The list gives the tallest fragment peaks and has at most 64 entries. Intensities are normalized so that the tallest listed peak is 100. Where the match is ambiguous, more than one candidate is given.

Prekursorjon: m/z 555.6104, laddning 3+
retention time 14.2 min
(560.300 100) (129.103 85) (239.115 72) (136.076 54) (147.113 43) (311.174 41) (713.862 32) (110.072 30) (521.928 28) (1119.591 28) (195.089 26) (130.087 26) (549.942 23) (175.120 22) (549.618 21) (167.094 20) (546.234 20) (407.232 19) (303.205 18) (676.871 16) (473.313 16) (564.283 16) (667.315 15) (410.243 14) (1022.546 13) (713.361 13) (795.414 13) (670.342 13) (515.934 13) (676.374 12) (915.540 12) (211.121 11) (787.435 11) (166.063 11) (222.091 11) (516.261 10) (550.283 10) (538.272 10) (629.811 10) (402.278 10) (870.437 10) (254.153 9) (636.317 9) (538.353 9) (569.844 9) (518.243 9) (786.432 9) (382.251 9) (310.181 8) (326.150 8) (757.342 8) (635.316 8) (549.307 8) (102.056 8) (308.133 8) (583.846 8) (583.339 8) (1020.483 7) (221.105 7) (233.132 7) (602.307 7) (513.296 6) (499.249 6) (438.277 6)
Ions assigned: 147.113: y1 +K | 310.181: y2 +Y | 407.232: y3 +P | 538.272: y4 +M | 667.315: y5 +E | 795.414: y6 +K | 1022.546: y9 +GGL | 1119.591: y10 +P | 560.300: y10^2 | 670.342: y12^2 +GY | 713.862: y13^2 +S | 521.928: y14^3 +H | 239.115: b2 +TH | 326.150: b3 +S | 546.234: b5 +GY | 564.283: b11^2 | 129.103: y1-H2O | 130.087: y1-NH3 | 221.105: b2-H2O | 308.133: b3-H2O | 211.121: a2 | 102.056: imm. E | 110.072: imm. H | 136.076: imm. Y
Proposed peptide: THSGYPGGLKEMPYK [99%]
Mods: none | Theoretical neutral mass: 1663.8028 Da | Precursor mass error: +3.9 ppm | Explained intensity: 58% | Cleavages seen: 11 of 14 | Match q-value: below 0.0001 | From protein: Large ribosomal subunit protein uL13 (rplM, A0A8S0XVB5) | Precursor neutral mass: 1663.809 Da | Order not shown by the fragments: G4-Y5, G7-L9

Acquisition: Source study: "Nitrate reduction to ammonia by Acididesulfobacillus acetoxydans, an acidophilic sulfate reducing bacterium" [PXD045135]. Species: Acididesulfobacillus acetoxydans. Experimental condition: strain: DSM 29876; material: cells; medium: anoxic basal medium with glycerol and yeast extract; time: mid-exponential phase; treatment: nitrate as electron acceptor (20 mM nitrate). The peptides result from digestion with trypsin. Instrument and fragmentation method: Orbitrap Exploris 480, HCD.